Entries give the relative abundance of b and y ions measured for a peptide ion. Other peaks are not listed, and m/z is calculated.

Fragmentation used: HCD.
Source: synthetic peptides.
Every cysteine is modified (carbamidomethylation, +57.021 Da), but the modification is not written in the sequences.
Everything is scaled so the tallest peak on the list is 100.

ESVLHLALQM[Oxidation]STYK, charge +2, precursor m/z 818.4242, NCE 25
> 1326.672,3.0% "b12"
> 1320.698,8.0% "y11"
> 1225.625,3.0% "b11"
> 1207.614,46.0% "y10"
> 1138.593,8.0% "b10"
> 1070.555,76.0% "y9"
> 991.557,11.0% "b9"
> 957.471,100.0% "y8"
> 886.434,41.0% "y7"
> 863.499,23.0% "b8"
> 773.350,29.0% "y6"
> 753.903,14.0% "y13^2+"
> 750.414,38.0% "b7"
> 745.371,3.0% "b13^2+"
> 710.387,14.0% "y12^2+"
> 679.377,76.0% "b6"
> 660.853,51.0% "y11^2+"
> 645.291,14.0% "y5"
> 604.311,77.0% "y10^2+"
> 566.293,71.0% "b5"
> 498.256,14.0% "y4"
> 429.234,13.0% "b4"
> 411.224,10.0% "y3"
> 316.150,31.0% "b3"
> 310.176,21.0% "y2"
> 217.082,6.0% "b2"
> 147.113,14.0% "y1"

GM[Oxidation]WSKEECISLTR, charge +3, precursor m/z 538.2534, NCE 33
> 1222.610,4.0% "y10"
> 1135.578,5.0% "y9"
> 1024.386,5.0% "b8"
> 1007.483,24.0% "y8"
> 878.440,16.0% "y7"
> 864.356,5.0% "b7"
> 749.397,19.0% "y6"
> 735.313,3.0% "b6"
> 704.848,27.0% "y11^2+"
> 611.808,26.0% "y10^2+"
> 606.270,11.0% "b5"
> 589.367,32.0% "y5"
> 568.292,20.0% "y9^2+"
> 512.697,1.0% "b8^2+"
> 478.175,2.0% "b4"
> 476.283,100.0% "y4"
> 432.681,2.0% "b7^2+"
> 391.143,2.0% "b3"
> 389.251,17.0% "y3"
> 375.202,1.0% "y6^2+"
> 276.167,12.0% "y2"
> 238.645,1.0% "y4^2+"
> 205.064,27.0% "b2"
> 175.119,11.0% "y1"

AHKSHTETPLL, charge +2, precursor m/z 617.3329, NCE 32
> 1102.564,15.0% "b10"
> 1025.563,36.0% "y9"
> 897.468,15.0% "y8"
> 892.427,100.0% "b8"
> 791.379,33.0% "b7"
> 551.786,75.0% "b10^2+"
> 495.244,64.0% "b9^2+"
> 446.717,55.0% "b8^2+"
> 443.286,24.0% "y4"
> 342.239,100.0% "y3"
> 337.198,12.0% "b3"
> 331.672,9.0% "b6^2+"
> 245.186,21.0% "y2"
> 209.103,95.0% "b2"

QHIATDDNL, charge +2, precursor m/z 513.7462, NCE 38
> 895.390,4.0% "b8"
> 781.348,10.0% "b7"
> 666.321,10.0% "b6"
> 551.294,12.0% "b5"
> 450.246,26.0% "b4"
> 379.209,100.0% "b3"
> 333.664,4.0% "b6^2+"
> 266.125,94.0% "b2"
> 246.145,6.0% "y2"
> 132.102,36.0% "y1"

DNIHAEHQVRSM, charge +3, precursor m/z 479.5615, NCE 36
> 957.457,11.0% "y8"
> 886.420,9.0% "y7"
> 817.359,2.0% "b7"
> 757.377,10.0% "y6"
> 680.300,5.0% "b6"
> 661.325,5.0% "y11^2+"
> 620.318,29.0% "y5"
> 604.304,18.0% "y10^2+"
> 551.257,4.0% "b5"
> 547.762,75.0% "y9^2+"
> 492.260,26.0% "y4"
> 480.220,23.0% "b4"
> 479.232,100.0% "y8^2+"
> 443.714,5.0% "y7^2+"
> 409.183,5.0% "b7^2+"
> 393.191,9.0% "y3"
> 379.192,18.0% "y6^2+"
> 343.161,2.0% "b3"
> 310.663,2.0% "y5^2+"
> 237.090,4.0% "y2"
> 230.077,57.0% "b2"
> 150.058,15.0% "y1"

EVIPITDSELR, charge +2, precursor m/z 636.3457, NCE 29
> 1043.573,6.0% "y9"
> 930.489,100.0% "y8"
> 833.436,7.0% "y7"
> 720.352,25.0% "y6"
> 619.305,4.0% "y5"
> 522.290,10.0% "y9^2+"
> 504.278,5.0% "y4"
> 465.748,59.0% "y8^2+"
> 342.202,5.0% "b3"
> 288.203,3.0% "y2"
> 229.118,43.0% "b2"

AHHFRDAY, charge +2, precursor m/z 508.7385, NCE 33
> 835.396,1.0% "b7"
> 808.374,100.0% "y6"
> 764.359,1.0% "b6"
> 671.315,36.0% "y5"
> 524.246,6.0% "y4"
> 473.220,23.0% "y7^2+"
> 418.202,4.0% "b7^2+"
> 404.690,26.0% "y6^2+"
> 382.683,6.0% "b6^2+"
> 346.162,6.0% "b3"
> 209.103,58.0% "b2"
> 182.081,6.0% "y1"

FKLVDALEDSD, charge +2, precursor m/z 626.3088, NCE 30
> 1118.573,4.0% "b10"
> 1031.541,37.0% "b9"
> 916.514,29.0% "b8"
> 787.471,41.0% "b7"
> 764.294,4.0% "y7"
> 674.387,34.0% "b6"
> 649.268,2.0% "y6"
> 603.350,21.0% "b5"
> 578.230,8.0% "y5"
> 559.790,5.0% "b10^2+"
> 516.274,9.0% "b9^2+"
> 488.323,32.0% "b4"
> 465.146,14.0% "y4"
> 458.761,5.0% "b8^2+"
> 394.239,2.0% "b7^2+"
> 389.255,17.0% "b3"
> 337.697,2.0% "b6^2+"
> 336.104,21.0% "y3"
> 276.171,32.0% "b2"
> 221.077,100.0% "y2"
> 134.045,41.0% "y1"